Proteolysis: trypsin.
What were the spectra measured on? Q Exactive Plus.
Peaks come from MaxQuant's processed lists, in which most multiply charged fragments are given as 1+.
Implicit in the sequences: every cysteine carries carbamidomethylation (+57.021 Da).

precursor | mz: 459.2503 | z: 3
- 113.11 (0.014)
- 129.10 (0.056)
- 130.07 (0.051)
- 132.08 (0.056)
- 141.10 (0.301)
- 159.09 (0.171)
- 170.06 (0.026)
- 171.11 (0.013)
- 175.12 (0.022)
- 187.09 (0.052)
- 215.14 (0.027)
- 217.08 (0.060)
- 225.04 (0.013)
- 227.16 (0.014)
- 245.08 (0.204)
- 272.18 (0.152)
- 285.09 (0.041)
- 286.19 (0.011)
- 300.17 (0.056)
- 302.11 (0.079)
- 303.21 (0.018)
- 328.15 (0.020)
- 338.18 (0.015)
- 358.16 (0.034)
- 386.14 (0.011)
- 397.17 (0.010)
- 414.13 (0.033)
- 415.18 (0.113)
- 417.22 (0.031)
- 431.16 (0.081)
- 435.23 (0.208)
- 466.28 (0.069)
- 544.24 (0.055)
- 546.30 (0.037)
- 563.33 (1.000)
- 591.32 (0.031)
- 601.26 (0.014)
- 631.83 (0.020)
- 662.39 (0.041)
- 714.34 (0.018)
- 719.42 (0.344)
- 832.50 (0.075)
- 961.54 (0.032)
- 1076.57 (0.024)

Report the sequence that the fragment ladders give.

The precursor m/z of 459.2503 at charge 3+ translates to a neutral mass of 1374.729 Da.

y ladder, read from the C-terminal end, beginning with water plus a proton (19.018):
y2 303.21: +284.19 = a gap (could be K + R, in either order)
y3 466.28: +163.07 = Y
y4 563.33: +97.05 = P
y5 662.39: +99.06 = V
y6 719.42: +57.03 = G
y7 832.50: +113.08 = L/I
y8 961.54: +129.04 = E
y9 1076.57: +115.03 = D
Step from the last y ion to MH+: 299.17 = a gap (could be L/I + W, in either order)

b series, reading in from the N-terminus, initial value a proton (1.007):
b2 300.17: +299.16 = a gap (could be L/I + W, in either order)
b4 544.24: +244.07 = a gap (could be D + E, or M(+15.99) + P, in either order)
b6 714.34: +170.10 = a gap (could be A + V, or G + L/I, in either order)

Reading, N- to C-terminus: (299.16 Da)DELGVPY(284.19 Da) (unresolved stretches are given as masses). L = Leu or Ile.

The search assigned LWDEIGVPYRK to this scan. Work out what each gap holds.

299.16 = LW (calculated 299.163)
284.19 = RK (calculated 284.196)
Total: 1374.730 Da calculated, 1374.729 Da from the precursor.

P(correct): 0.99
Assigned peaks: y2 (303.21), y3 (466.28), y4 (563.33), y5 (662.39), y6 (719.42), y7 (832.50), y8 (961.54), y9 (1076.57), y10^2+ (631.83), b2 (300.17), b4 (544.24), b6 (714.34), y1-H2O (129.10), y2-NH3 (286.19), y4-NH3 (546.30), a2 (272.18), internal IG (171.11), internal DE-CO (217.08), internal DE (245.08), internal WD (302.11), internal DEI (358.16), internal DEIG (415.18), internal PYR (417.22), internal WDE (431.16), imm W (159.09)